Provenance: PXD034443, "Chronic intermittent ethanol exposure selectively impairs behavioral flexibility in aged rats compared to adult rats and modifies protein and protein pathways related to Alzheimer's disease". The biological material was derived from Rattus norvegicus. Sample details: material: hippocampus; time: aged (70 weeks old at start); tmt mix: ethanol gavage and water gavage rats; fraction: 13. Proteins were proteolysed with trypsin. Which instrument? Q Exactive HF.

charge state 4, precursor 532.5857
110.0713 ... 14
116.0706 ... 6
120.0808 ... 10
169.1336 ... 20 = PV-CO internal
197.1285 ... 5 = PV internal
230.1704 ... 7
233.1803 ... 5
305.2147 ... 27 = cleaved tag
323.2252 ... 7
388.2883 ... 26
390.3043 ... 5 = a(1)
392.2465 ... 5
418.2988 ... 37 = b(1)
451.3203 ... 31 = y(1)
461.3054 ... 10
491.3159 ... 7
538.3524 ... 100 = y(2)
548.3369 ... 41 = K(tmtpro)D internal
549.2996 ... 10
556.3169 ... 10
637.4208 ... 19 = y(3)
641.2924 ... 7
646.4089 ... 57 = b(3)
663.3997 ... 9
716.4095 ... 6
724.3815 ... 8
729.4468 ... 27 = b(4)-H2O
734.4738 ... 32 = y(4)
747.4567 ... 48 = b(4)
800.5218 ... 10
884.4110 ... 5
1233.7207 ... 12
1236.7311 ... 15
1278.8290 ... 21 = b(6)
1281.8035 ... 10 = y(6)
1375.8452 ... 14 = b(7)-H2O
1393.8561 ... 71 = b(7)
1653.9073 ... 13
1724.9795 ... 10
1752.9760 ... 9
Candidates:
1. (tmtpro)-LIDTVK(tmtpro)DPVSK(tmtpro) (prob. 99%)
PTMs: a TMTpro tag on the N-terminus, a TMTpro tag on K6 and a TMTpro tag on K11
Elemental formula: C78[13C]21H170N16[15N]6O27
Explained intensity: 72%
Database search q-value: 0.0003
Source protein: Casein kinase II subunit alpha (Csnk2a2, F7FH41)
Protein's organism: Rattus norvegicus